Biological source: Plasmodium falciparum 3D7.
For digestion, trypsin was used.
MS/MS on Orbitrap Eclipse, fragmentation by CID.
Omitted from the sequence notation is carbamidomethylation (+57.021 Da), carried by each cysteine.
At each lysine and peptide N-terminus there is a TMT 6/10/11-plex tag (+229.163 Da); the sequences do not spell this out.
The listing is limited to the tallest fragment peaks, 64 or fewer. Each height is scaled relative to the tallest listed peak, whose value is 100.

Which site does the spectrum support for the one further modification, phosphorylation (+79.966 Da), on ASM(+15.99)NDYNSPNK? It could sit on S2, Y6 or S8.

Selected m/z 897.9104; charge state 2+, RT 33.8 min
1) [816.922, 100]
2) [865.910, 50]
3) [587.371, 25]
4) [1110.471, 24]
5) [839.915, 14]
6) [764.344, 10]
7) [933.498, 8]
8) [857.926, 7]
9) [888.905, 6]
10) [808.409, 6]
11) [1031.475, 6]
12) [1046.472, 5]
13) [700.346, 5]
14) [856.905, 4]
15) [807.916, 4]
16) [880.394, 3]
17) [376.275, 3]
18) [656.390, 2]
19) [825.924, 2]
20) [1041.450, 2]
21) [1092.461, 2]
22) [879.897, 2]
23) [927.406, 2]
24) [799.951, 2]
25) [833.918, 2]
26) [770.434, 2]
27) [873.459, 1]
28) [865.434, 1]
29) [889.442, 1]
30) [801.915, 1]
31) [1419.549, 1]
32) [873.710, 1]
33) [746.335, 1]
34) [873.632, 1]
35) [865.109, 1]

The modified site is S8, giving ASM(+15.99)NDYNS(+79.97)PNK. Agreement with b6+ at 927.406 and b7+ at 1041.450 is found for S8 but not for Y6. Judged by b5+ at 764.344, y6+ at 1031.475 and b7+ at 1041.450, the fit is to S8 and not to S2.

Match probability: 99%
Peak assignments: 865.910 is parent-CH4SO++; 587.371 is y3+; 1110.471 is b8-H3PO4+; 764.344 is b5+; 933.498 is y6-H3PO4+; 888.905 is parent-H2O++; 1031.475 is y6+; 700.346 is b5-CH4SO+; 376.275 is y1+; 656.390 is y4-H3PO4+; 1041.450 is b7+; 927.406 is b6+; 770.434 is y5-H3PO4+; 1419.549 is b10+; 746.335 is b5-H2O+